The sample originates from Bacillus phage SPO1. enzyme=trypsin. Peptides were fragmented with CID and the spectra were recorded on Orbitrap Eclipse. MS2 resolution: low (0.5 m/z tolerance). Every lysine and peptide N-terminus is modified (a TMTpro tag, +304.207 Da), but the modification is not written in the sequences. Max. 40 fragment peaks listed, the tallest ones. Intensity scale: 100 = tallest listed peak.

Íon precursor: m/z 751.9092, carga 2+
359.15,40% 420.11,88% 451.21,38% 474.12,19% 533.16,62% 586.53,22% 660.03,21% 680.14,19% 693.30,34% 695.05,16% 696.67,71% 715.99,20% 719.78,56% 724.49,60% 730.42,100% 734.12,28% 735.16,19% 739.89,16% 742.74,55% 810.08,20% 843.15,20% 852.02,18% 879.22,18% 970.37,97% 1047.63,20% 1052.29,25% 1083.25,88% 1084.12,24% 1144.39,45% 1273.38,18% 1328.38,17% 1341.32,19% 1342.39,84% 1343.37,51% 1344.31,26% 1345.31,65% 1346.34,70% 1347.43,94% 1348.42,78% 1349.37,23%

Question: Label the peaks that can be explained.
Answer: 359.15 [y3 +ALR], 474.12 [y4 +D], 970.37 [y9], 420.11 [b1 +D], 533.16 [b2 +I], 1144.39 [b8], 742.74 [precursor-H2O 2+]

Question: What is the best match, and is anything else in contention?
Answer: DIPNVGEDALR
Probability correct: 0.99
Other candidates: nothing close

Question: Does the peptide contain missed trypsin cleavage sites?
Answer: No site was missed.

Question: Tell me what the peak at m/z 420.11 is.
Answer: m/z 420.11 represents b1, namely the first residue (D), charge 1+.

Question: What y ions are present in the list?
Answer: y3, y4 and y9.